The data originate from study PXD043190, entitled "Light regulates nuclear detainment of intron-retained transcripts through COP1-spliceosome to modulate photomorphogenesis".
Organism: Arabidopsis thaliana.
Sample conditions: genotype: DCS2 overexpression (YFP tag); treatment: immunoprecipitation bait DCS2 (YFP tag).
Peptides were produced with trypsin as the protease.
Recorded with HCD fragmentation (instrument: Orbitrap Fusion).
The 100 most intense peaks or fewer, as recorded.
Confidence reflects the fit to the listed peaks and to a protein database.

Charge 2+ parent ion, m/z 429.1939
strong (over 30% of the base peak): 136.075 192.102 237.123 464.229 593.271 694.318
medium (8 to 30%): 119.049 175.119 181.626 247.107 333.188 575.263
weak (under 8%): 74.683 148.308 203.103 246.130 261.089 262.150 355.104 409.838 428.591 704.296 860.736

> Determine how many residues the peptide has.
The peptide is 7 residues long.

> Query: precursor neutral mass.
In daltons, 856.373, from (m/z − 1.00728) × 2.

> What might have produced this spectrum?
{"YTEMASR": "99%"}

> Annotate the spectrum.
175.119 (y1) | 262.150 (y2) | 333.188 (y3) | 464.229 (y4) | 593.271 (y5) | 694.318 (y6) | 575.263 (y5-18) | 247.107 (b2-18) | 237.123 (a2) | 261.089 (int. EM) | 136.075 (Y immonium)

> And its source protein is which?
Large ribosomal subunit protein eL20y (RPL18AB, P51418), residues 109 to 115 (shared; other genes: 8).